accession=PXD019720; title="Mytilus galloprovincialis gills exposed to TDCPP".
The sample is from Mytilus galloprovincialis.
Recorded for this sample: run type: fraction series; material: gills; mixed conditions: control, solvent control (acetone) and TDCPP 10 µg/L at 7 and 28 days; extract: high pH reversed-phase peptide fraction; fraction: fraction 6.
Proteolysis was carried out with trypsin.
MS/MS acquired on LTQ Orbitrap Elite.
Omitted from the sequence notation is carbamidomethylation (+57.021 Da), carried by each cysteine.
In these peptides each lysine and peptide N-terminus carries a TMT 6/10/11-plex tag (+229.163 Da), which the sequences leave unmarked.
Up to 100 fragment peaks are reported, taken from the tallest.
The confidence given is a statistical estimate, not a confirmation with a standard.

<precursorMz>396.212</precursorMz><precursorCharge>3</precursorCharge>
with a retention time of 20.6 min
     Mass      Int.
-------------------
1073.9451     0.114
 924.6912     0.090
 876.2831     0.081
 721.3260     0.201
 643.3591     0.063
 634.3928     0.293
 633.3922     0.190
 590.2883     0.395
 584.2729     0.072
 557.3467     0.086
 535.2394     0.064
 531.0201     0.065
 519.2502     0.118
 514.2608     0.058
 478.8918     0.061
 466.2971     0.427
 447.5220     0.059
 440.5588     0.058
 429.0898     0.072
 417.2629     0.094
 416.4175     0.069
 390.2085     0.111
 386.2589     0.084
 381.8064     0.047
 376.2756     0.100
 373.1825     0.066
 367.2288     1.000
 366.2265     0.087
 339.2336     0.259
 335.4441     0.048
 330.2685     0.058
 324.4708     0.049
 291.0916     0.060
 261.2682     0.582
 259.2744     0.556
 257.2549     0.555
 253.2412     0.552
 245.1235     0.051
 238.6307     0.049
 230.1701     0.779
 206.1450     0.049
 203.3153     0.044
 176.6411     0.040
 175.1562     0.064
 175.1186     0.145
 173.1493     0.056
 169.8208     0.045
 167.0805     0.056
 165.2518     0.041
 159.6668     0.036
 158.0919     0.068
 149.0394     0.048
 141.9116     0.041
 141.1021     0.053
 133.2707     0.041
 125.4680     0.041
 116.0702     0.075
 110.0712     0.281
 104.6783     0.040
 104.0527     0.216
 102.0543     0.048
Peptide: HVMAEQSR - 99%
Modified residues: only the fixed ones
Elemental formula: C46[13C]4H84N15[15N]O15S
Cleavages seen: 6 of 7
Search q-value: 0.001
Protein: Outer dense fiber protein 2 (MGAL_10B014479, A0A8B6FSY5)
Residues: 163-170
Peak labels: y(1) 175.1186; y(3) 390.2085; y(4) 519.2502; y(5) 590.2883; y(6) 721.3260; b(1) 367.2288; b(2) 466.2971; y(1)-NH3 158.0919; y(2)-NH3 245.1235; y(3)-NH3 373.1825; a(1) 339.2336; imm(E) 102.0543; imm(M) 104.0527; imm(H) 110.0712; intact tag 230.1701